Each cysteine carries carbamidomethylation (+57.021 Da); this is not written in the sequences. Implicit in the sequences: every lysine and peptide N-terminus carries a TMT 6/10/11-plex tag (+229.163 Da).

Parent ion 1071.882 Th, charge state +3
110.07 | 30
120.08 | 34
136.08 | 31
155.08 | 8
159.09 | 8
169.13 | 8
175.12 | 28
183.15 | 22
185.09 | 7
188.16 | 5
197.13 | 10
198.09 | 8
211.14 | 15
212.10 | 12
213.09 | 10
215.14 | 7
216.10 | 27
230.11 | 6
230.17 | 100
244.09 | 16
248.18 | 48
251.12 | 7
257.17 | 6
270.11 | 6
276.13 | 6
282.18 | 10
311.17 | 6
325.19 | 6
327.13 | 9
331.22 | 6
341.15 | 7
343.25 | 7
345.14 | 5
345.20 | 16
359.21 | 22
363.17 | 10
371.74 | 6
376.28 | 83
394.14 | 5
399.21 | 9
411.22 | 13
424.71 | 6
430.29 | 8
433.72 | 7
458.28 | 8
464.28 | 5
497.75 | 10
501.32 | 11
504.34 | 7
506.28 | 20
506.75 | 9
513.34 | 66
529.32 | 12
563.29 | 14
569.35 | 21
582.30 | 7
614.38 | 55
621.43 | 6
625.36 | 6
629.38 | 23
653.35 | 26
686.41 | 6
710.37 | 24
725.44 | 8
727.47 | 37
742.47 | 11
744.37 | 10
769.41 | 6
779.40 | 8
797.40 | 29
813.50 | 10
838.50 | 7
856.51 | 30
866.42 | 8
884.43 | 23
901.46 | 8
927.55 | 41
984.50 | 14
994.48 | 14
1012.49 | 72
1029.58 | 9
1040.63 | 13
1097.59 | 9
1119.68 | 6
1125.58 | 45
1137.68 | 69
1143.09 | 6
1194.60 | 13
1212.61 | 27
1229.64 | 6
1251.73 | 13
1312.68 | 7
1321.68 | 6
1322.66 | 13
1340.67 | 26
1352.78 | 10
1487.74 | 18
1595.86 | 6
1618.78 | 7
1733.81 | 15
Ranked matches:
* EFFGSSQLSQFMDQTNPLAELTHK, probability 99%
Modifications: only the fixed ones | Molecular formula: C138[13C]8H223N33[15N]2O44S | Theoretical neutral mass: 3212.6218 Da | Intensity explained: 75% | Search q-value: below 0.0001
Ion assignments: {"230.17": "intact tag", "376.28": "y1", "1012.49": "b7", "1137.68": "y8", "513.34": "y2", "614.38": "y3", "1125.58": "b8", "927.55": "y6", "727.47": "y4", "120.08": "imm(F)", "856.51": "y5", "110.07": "imm(H)", "797.40": "b5", "1212.61": "b9", "216.10": "internal-SQ", "1340.67": "b10", "653.35": "b3", "710.37": "b4", "884.43": "b6", "359.21": "b1", "183.15": "internal-PL-CO", "569.35": "y8²⁺", "506.28": "b2", "1487.74": "b11", "244.09": "internal-DQ", "1733.81": "b13", "211.14": "internal-PL", "994.48": "b7-H2O", "984.50": "a7", "1251.73": "y9", "1322.66": "b10-H2O", "1194.60": "b9-H2O", "1040.63": "y7", "411.22": "internal-PLAE", "212.10": "internal-NP", "363.17": "internal-SQF", "282.18": "internal-PLA", "1352.78": "y10", "197.13": "internal-LT-H2O", "1097.59": "a8", "327.13": "internal-DQT-H2O", "866.42": "b6-H2O", "779.40": "b5-H2O", "198.09": "internal-SQ-H2O", "838.50": "y5-H2O", "1618.78": "b12", "1312.68": "a10", "215.14": "internal-LT", "230.11": "internal-QT", "1595.86": "y12", "1119.68": "y8-H2O", "625.36": "a3", "276.13": "internal-QF", "325.19": "internal-NPL", "257.17": "y2²⁺", "331.22": "a1", "769.41": "a5", "464.28": "y6²⁺", "394.14": "internal-FMD", "345.14": "internal-DQT"}

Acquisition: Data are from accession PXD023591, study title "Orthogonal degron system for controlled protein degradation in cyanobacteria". Species: Synechococcus elongatus PCC 7942 = FACHB-805. Acetone precipitation, TFE-assisted reduction/alkylation, trypsin/LysC digestion, C18 StageTip cleanup, TMT labelling and pooling; nanoLC C18 125-min gradient on Q Exactive HF-X, top-15 HCD DDA. Sample conditions: strain: PCC 7942; method: TMT labelling, nanoLC-MS/MS Q Exactive HF-X, HCD DDA; mixed conditions: uninduced, 2 h induced, 4 h induced degron system (3 replicates each). Proteolysis: trypsin.